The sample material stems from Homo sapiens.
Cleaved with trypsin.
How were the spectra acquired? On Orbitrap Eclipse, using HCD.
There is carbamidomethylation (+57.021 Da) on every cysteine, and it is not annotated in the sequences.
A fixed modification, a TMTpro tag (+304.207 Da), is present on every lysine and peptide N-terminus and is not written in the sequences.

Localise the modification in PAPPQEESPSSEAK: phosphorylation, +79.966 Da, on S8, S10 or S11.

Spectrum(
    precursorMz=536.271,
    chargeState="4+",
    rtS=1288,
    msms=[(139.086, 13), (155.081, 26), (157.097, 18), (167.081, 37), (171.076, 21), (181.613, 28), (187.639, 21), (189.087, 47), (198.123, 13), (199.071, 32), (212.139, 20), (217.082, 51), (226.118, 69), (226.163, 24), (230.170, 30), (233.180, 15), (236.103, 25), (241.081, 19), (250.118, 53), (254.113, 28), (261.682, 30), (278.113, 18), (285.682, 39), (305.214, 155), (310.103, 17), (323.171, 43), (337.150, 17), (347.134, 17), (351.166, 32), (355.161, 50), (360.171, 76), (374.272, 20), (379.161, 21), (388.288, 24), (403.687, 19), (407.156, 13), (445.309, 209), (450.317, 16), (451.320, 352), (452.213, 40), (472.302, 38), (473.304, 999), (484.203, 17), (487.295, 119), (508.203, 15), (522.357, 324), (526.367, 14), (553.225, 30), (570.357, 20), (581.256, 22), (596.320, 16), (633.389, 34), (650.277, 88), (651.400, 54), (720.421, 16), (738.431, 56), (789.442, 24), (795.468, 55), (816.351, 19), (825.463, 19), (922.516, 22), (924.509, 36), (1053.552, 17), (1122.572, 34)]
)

S8 is the modified position, so the peptide reads PAPPQEES(ph)PSSEAK. S8 accounts for y5 at 825.463 and y6 at 922.516, which S10 cannot do. Localization to S8 is in line with y4 at 738.431, y5 at 825.463 and y6 at 922.516; localization to S11 is not.

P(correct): 99%
Ions assigned:
189.09 int(SE-28)
198.12 int(PQ-28)
199.07 int(SE-18)
217.08 int(SE)
226.12 int(PQ)
226.16 y1^2
261.68 y2^2
305.21 intact tag
323.17 int(PPQ)
337.15 int(PQE-18)
355.16 int(PQE)
374.27 a1
445.31 a2
451.32 y1
452.21 int(PPQE)
473.30 b2
484.20 int(PQEE)
522.36 y2
570.36 b3
581.26 int(PPQEE)
633.39 y3-18
651.40 y3
720.42 y4-18
738.43 y4
795.47 b5
825.46 y5
922.52 y6
924.51 b6
1053.55 b7
1122.57 b8-98